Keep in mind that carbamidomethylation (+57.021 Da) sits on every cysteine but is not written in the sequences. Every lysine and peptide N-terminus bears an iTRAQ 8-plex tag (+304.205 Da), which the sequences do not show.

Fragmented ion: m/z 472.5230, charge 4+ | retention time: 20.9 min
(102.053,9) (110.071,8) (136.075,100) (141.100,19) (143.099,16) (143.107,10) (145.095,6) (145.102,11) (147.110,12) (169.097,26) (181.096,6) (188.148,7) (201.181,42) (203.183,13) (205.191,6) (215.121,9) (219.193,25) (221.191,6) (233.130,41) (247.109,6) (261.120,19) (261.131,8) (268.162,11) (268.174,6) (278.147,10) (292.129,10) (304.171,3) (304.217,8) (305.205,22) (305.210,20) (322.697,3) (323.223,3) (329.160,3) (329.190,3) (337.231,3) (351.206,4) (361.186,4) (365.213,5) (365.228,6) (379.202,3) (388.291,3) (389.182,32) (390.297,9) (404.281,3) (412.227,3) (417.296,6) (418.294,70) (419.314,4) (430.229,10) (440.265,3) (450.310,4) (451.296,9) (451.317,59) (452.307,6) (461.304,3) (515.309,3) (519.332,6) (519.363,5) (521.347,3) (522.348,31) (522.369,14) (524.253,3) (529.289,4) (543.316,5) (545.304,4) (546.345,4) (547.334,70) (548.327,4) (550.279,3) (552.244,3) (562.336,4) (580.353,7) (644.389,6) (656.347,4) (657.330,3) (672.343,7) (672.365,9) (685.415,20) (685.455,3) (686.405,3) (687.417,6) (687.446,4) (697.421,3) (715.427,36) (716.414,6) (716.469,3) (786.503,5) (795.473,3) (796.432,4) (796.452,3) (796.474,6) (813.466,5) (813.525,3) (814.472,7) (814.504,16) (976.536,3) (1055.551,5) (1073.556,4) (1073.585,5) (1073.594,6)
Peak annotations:
- immonium E, 102.05
- immonium Y, 136.08
- internal PAV, 268.16
- intact tag, 305.21
- internal PYQ, 389.18
- a1, 390.30
- b1, 418.29
- y1, 451.32
- y2, 522.35
- b2, 547.33
- internal PYQY, 552.24
- b3, 644.39
- y3, 685.42
- b4-H2O, 697.42
- b4, 715.43
- a5, 786.50
- y4-NH3, 796.45
- b5-H2O, 796.47
- y4, 813.47
- b5, 814.50
- y5, 976.54
- y6, 1073.59
Proposed peptide: IEPAVPYQYAK
Confidence in the match: 0.99
PTMs: only the fixed ones
Molecular formula: C75[13C]14H139N19[15N]2O23
Precursor mass error: -7.1 ppm
Bonds covered: 10 of 10
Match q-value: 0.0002
Precursor neutral mass: 1886.063 Da

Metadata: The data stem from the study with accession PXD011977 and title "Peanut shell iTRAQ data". The biological material was derived from Arachis hypogaea. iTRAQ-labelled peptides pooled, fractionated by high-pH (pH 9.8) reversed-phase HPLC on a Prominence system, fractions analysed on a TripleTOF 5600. Sample conditions: run type: fraction series; material: shell; extract: high-pH reversed-phase peptide fraction; itraq channels: mixed treatment conditions. Proteins were cut into peptides with trypsin. Instrument | TripleTOF 5600.